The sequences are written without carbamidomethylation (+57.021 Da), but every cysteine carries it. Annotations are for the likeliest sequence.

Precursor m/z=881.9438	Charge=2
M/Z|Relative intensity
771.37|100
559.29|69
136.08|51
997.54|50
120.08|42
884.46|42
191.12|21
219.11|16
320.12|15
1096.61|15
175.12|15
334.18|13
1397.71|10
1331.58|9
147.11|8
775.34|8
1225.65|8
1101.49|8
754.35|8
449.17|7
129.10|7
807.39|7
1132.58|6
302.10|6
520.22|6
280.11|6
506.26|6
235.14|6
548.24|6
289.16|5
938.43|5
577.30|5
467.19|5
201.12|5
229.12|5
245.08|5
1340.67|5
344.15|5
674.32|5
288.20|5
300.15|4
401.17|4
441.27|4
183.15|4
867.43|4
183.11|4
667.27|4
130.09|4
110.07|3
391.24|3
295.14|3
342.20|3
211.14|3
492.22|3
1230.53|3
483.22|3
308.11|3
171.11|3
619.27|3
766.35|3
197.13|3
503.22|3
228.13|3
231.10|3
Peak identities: y1 +R 175.12 | y5 559.29 | y6 +D 674.32 | y7 +P 771.37 | y8 +L 884.46 | y9 +L 997.54 | y10 +V 1096.61 | y11 +E 1225.65 | y12 +D 1340.67 | y13 +G 1397.71 | b2 +AF 219.11 | b6 667.27 | b7 +V 766.35 | y7-NH3 754.35 | y8-NH3 867.43 | b5-H2O 520.22 | a2 191.12 | internal-LP-CO 183.15 | internal-EV-CO 201.12 | internal-LP 211.14 | internal-EV 229.12 | internal-DE 245.08 | internal-FF 295.14 | internal-GDE 302.10 | internal-FGD 320.12 | internal-EVL 342.20 | internal-DEV 344.15 | internal-GDEV 401.17 | internal-FGDE 449.17 | internal-FFGD 467.19 | internal-PDGNV 483.22 | immonium F 120.08
Possible sequences: {"AFFGDEVLLPDGNVNR": "99%"}
Error: +2.5 ppm
Backbone bonds with an ion: 11 of 15
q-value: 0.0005
Order taken from the database: A1-F2, G12-N15

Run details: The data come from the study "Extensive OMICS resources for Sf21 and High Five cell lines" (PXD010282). The study's record names Spodoptera frugiperda and Trichoplusia ni. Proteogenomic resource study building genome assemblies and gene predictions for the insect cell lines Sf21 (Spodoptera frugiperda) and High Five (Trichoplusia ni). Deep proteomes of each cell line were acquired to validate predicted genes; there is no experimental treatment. Recorded for this sample: strain: Sf21; material: cells; extract: tryptic peptides, high pH reversed-phase prefractionated; method: MaxQuant Andromeda peak list, HCD FTMS. The digesting enzyme was trypsin. Charge deconvolution was applied to those fragments whose charge was readable.